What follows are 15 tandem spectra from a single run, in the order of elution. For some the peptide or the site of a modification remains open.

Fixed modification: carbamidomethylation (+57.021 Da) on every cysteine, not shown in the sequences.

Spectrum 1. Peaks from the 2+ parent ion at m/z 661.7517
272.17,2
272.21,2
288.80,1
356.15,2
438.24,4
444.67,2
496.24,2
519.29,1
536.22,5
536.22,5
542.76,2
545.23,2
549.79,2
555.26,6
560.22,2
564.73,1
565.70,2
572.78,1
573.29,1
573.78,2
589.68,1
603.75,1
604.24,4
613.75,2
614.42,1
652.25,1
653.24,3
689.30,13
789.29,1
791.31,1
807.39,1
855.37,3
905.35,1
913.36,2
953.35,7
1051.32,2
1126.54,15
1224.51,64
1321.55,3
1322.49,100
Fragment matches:
y2 +PR 272.17
y4 +PS[+79.9663] 536.22
b8 1051.32
y4-H3PO4 438.24
y7-H3PO4 791.31
y8-H3PO4 905.35
b6-H3PO4 689.30
b8-H3PO4 953.35
b9-H2O++ 565.70
prec-NH3++ 653.24
prec 1322.49
Call: YRNEGS[+79.9663]PS[+79.9663]PR, probability 90%

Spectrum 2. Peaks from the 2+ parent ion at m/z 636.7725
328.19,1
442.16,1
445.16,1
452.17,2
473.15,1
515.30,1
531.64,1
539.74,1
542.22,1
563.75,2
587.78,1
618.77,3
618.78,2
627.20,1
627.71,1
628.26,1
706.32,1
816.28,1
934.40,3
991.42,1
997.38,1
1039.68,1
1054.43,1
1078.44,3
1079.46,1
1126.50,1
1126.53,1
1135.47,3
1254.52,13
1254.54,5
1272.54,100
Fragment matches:
y7 934.40
y8 +G 991.42
y9 +S 1078.44
y9++ 539.74
y10 +G 1135.47
b9 997.38
prec-H3PO4++ 587.78
prec-NH3++ 628.26
prec 1272.54
Call: HGSGTQY[+79.9663]VSTR, probability 85% / none of these, probability 15%

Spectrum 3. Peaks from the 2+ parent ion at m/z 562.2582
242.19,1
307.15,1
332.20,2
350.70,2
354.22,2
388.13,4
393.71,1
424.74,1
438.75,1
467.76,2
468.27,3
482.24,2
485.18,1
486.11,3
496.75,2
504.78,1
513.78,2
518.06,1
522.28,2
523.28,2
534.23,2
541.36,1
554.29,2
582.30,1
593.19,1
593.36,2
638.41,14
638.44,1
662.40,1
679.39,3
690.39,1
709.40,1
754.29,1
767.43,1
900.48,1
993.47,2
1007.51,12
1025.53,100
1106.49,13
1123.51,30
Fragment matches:
y4 541.36
y5 +P 638.41
y8++ +SAS[+79.9663] 482.24
b4 486.11
y6-H3PO4++ 354.22
b4-H3PO4 388.13
b5-H3PO4 485.18
prec 1123.51
Call: CSAS[+79.9663]PPLRR, probability 90%

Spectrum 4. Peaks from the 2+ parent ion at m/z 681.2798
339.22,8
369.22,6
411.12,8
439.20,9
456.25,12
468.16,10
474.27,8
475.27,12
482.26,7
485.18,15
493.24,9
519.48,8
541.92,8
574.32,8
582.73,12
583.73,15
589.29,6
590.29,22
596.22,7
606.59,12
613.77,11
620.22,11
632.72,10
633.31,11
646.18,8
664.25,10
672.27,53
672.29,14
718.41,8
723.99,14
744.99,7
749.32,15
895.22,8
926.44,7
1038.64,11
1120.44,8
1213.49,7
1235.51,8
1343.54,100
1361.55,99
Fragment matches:
y4 474.27
y5 +D 589.29
y6 +C 749.32
y7++ +Q 439.20
b3 +QLY[+79.9663] 485.18
y4-H2O 456.25
b3-NH3 468.16
b4-NH3 596.22
prec-H2O++ 672.27
prec 1361.55
Call: QLY[+79.9663]QCDAIDR, probability 90%

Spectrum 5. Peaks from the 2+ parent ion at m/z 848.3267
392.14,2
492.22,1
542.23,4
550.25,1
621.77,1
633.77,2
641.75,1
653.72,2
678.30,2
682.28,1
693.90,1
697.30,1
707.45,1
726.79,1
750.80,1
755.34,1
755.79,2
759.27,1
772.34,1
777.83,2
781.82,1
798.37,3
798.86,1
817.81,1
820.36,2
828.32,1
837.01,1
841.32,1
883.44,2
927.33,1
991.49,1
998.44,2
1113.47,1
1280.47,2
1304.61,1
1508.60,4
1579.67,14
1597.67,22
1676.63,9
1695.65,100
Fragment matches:
y4 542.23
y7 +LDL 883.44
y8 +D 998.44
y9 +D 1113.47
y10 +S[+79.9663] 1280.47
y12++ +AT 726.79
b9-H3PO4 828.32
prec 1695.65
Call: ADGATS[+79.9663]DDLDLHDDR, probability 85% / none of these, probability 15%

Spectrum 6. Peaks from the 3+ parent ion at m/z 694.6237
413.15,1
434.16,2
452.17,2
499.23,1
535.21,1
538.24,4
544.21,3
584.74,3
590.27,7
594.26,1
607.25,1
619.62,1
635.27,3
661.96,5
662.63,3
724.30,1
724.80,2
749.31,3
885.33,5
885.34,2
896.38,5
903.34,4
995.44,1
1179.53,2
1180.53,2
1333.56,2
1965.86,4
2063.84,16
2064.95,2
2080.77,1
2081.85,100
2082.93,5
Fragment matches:
y5 635.27
y6 +N 749.31
y7 +F 896.38
y8 +V 995.44
y10 +PS 1179.53
y10++ 590.27
b4 538.24
b7 +S[+79.9663]PT 903.34
b7++ 452.17
b9++ +PS 544.21
b11 +VF 1333.56
b12++ +N 724.30
b5-H3PO4 607.25
b7-H2O 885.33
b9-H2O++ 535.21
b10-H2O++ 584.74
prec-H3PO4+++ 661.96
prec 2081.85
b12++ iso1 724.80
y10 iso1 1180.53
Call: ERDHS[+79.9663]PTPSVFNSDEER, probability 85% / none of these, probability 15%

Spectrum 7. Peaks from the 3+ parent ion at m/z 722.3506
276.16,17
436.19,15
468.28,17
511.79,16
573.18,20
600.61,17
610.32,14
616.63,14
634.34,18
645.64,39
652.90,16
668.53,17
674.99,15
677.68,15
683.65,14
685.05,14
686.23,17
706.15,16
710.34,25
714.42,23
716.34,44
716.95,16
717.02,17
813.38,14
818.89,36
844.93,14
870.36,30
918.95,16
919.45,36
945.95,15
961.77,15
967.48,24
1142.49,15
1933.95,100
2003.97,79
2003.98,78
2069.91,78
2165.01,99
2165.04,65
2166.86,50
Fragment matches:
y8 870.36
y15++ 818.89
y17++ +SI 918.95
y18 +P 1933.95
y18++ 967.48
prec-H2O+++ 716.34
prec 2165.04
Call: GSSPSIRPIQGSQGSSS[+79.9663]PVEK, probability 55% / GSSPSIRPIQGSQGSS[+79.9663]SPVEK, probability 20% / GSSPSIRPIQGSQGS[+79.9663]SSPVEK, probability 15%

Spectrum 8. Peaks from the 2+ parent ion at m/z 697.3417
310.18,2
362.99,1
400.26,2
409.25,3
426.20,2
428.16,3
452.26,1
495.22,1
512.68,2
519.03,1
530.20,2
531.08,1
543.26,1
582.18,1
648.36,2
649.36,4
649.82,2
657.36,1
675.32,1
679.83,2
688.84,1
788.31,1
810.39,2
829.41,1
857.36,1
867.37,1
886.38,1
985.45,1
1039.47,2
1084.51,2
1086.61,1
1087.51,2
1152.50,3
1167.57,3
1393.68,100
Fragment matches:
y2 +YK 310.18
y3 +V 409.25
y11 1167.57
b10 985.45
b11 +V 1084.51
prec-NH3++ 688.84
prec 1393.68
Call: EPVGSGCVAQVYK, probability 90%

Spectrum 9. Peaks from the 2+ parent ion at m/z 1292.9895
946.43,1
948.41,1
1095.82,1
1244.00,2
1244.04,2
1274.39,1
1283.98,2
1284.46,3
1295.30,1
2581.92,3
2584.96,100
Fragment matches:
y8 946.43
b11 1274.39
prec-H3PO4++ 1244.00
prec-H2O++ 1283.98
prec-NH3++ 1284.46
prec 2584.96
Call: CQTAEADSES[+79.9663]DHEVPEPESEMK, probability 25% / CQTAEADS[+79.9663]ESDHEVPEPESEMK, probability 20% / CQT[+79.9663]AEADSESDHEVPEPESEMK, probability 10% / none of these, probability 45%

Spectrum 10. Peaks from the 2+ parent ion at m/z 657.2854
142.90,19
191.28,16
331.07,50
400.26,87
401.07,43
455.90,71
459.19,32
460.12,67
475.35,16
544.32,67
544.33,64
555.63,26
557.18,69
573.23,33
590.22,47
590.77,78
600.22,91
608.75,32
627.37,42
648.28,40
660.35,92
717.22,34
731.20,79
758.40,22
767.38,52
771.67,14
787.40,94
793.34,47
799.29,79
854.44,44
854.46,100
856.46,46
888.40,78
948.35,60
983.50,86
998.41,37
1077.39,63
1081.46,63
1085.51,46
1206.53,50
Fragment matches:
y4 400.26
y8 854.46
y9 +E 983.50
b2 +SY[+79.9663] 331.07
b3 +E 460.12
b6 +PLE 799.29
prec-H2O++ 648.28
Call: SY[+79.9663]EPLEDPGVK, probability 90%

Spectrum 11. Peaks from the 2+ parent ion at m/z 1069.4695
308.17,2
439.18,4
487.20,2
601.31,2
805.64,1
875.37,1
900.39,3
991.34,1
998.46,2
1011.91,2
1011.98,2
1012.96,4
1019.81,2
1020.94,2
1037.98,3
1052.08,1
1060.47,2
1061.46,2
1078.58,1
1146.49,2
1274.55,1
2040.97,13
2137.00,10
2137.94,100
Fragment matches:
y3 +S[+79.9663]PR 439.18
b4 487.20
b7 +PQY 875.37
b10 +SSP 1146.49
b11 +Q 1274.55
y11-H3PO4 1078.58
prec-H2O++ 1060.47
prec 2137.94
Call: NPQM[+15.9949]PQYSSPQPGSALS[+79.9663]PR, probability 85% / none of these, probability 15%

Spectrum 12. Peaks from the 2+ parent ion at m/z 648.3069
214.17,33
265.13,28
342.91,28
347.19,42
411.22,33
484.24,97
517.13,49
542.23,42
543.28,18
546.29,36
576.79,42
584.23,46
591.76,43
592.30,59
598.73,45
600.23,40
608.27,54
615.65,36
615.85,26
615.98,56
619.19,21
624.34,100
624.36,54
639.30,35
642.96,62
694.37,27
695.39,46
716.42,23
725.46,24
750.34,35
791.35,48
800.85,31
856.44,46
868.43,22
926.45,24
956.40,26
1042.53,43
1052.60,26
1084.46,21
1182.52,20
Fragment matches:
y6 624.34
y7 +S[+79.9663] 791.35
y9++ +EY 542.23
y10 +V 1182.52
y10++ 591.76
y7-H3PO4++ 347.19
y8-H3PO4 856.44
b9-H3PO4 926.45
prec-H2O++ 639.30
Call: IVEYS[+79.9663]PPSAPR, probability 98%

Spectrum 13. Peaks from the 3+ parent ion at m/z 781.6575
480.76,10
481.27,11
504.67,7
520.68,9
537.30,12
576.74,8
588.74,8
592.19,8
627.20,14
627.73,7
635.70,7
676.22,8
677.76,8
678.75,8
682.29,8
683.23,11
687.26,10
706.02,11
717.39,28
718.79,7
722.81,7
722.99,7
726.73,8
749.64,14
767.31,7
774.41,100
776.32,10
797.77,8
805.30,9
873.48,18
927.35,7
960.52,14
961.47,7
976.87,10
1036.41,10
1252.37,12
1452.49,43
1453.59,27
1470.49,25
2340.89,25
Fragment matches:
y7 717.39
y8 +G 774.41
y9 +V 873.48
y10 +S 960.52
y10++ 480.76
y11++ +L 537.30
b9++ 592.19
b10++ +S 635.70
b12 +LS 1470.49
b19++ 1036.41
b10-H2O 1252.37
b11-H2O++ 683.23
b12-H2O 1452.49
b17-H2O++ 927.35
b18-H2O++ 976.87
y10++ iso1 481.27
Call: RTSS[+79.9663]TCS[+79.9663]NESLSVGGTSVTPR, probability 15% / RTS[+79.9663]STCS[+79.9663]NESLSVGGTSVTPR, probability 15% / RTS[+79.9663]S[+79.9663]TCSNESLSVGGTSVTPR, probability 10% / RTSST[+79.9663]CS[+79.9663]NESLSVGGTSVTPR, probability 10% / none of these, probability 50%

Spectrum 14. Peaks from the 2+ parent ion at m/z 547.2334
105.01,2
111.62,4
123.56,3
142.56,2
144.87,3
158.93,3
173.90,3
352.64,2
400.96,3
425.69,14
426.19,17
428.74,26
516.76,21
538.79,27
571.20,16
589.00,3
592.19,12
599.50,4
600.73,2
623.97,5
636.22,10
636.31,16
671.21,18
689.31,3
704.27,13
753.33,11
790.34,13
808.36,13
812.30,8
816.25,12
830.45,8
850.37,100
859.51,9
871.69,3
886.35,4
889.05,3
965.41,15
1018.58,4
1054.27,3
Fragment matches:
y5 753.33
y6 +P 850.37
y6++ 425.69
y7 +D 965.41
b6-H2O 816.25
PSYY[+79.9663]L internal 704.27
Call: QDPSYY[+79.9663]LK, probability 50% / QDPSY[+79.9663]YLK, probability 40%

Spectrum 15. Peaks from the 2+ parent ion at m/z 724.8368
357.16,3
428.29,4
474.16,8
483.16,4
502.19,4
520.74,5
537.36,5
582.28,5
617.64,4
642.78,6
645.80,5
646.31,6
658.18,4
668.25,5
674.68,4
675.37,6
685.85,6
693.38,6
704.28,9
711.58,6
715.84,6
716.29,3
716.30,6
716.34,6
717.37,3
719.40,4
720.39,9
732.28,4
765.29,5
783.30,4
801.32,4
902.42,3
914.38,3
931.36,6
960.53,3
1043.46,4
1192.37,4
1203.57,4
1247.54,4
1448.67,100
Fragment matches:
y7 719.40
y10 +GAL 960.53
y11 +Y[+79.9663] 1203.57
y12++ +S 645.80
b8 801.32
b10 +EI 1043.46
b8-H2O 783.30
prec-H2O++ 715.84
prec 1448.67
prec-H2O++ iso1 716.34
Call: TGSY[+79.9663]GALAEITASK, probability 90%

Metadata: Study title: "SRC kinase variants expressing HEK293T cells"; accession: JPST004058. The sample was taken from Homo sapiens. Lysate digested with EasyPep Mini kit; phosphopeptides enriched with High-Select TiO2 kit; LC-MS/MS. Sample details: strain: HEK293T; material: cell lysate; extract: TiO2 phosphopeptide enrichment. The proteins had been digested by trypsin.